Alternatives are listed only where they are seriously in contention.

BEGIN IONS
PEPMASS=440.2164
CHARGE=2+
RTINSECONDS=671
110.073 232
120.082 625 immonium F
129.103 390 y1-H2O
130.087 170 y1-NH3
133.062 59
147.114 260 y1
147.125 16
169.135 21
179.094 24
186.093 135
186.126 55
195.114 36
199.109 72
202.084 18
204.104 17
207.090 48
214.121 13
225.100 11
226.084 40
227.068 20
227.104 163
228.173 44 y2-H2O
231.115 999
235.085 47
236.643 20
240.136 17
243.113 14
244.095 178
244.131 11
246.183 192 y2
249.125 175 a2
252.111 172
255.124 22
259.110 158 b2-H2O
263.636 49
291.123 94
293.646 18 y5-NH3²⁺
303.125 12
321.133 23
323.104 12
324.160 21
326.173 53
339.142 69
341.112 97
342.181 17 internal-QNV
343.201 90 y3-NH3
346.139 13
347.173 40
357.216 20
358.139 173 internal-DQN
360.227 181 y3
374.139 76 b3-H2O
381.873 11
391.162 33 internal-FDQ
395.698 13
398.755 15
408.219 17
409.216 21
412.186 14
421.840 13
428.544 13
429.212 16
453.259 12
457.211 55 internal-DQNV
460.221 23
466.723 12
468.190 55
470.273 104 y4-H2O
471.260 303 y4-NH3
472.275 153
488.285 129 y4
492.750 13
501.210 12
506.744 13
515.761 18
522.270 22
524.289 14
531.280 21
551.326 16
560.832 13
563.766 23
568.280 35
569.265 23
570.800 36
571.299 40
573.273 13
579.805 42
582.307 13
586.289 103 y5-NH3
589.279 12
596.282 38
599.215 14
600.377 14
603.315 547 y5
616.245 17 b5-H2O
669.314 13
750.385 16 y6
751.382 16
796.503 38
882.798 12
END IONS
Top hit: EFDQNVK
Est. probability: 99%
Mass error: +5.5 ppm
Backbone bonds with an ion: 6 of 6
Source protein: Cysteine and histidine-rich domain-containing protein 1 (CHORDC1, Q9UHD1)
Residues: 275-281
Precursor neutral mass: 878.418 Da
Stretches of unproven order: none

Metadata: Sampled organism(s): Homo sapiens. Protease: trypsin. The technique used to fragment the peptides was HCD.